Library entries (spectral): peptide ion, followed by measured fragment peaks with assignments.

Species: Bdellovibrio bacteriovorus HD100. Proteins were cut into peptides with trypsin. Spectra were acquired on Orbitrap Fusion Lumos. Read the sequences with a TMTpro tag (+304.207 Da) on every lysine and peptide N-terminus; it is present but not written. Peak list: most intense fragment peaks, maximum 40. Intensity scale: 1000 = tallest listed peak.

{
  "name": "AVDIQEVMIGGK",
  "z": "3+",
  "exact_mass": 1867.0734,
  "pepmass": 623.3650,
  "peaks": [[217.137,77],[221.084,62],[225.043,75],[226.813,110],[226.829,166],[239.094,124],[241.081,69],[258.108,188,"int(QE)"],[295.103,93],[299.061,65],[305.215,30,"whole tag"],[329.216,29],[338.723,26],[352.219,345],[360.732,37],[369.121,42],[376.251,90,"b1"],[388.287,31],[416.248,273],[451.320,143,"y1"],[475.319,137,"b2"],[480.769,302],[508.340,317,"y2"],[550.387,35],[565.362,1000,"y3"],[589.345,32],[590.346,995,"b3"],[620.358,36],[675.435,36,"a4"],[678.446,286,"y4"],[702.431,22],[703.429,650,"b4"],[731.426,41],[809.487,176,"y5"],[831.488,209,"b5"],[862.468,28],[932.535,27,"a6"],[960.530,376,"b6"],[1059.599,116,"b7"],[1190.644,24,"b8"]]
}
ID confidence: 99%

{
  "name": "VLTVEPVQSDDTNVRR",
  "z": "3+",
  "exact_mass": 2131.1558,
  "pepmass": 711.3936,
  "peaks": [[175.119,278,"y1"],[226.822,611],[230.170,242],[323.193,679,"y5++"],[380.706,557,"y6++"],[399.215,216],[404.282,354,"b1"],[440.732,288],[449.738,308],[450.239,341],[476.278,338],[497.754,522],[498.256,561],[506.759,696],[507.260,824],[517.366,272,"b2"],[549.304,242],[549.806,338],[550.388,292],[563.301,601],[563.803,699],[613.336,294],[618.414,570,"b3"],[643.825,1000,"y11++"],[645.375,262,"y5"],[660.362,539],[677.367,214],[679.432,357],[717.483,387,"b4"],[760.404,208,"y6"],[778.497,280],[846.524,916,"b5"],[864.945,323,"y15++"],[906.557,351],[986.015,643],[988.022,618],[1264.716,229],[1265.721,238],[1266.714,397],[1269.617,212,"y11-NH3"]]
}
ID confidence: 99%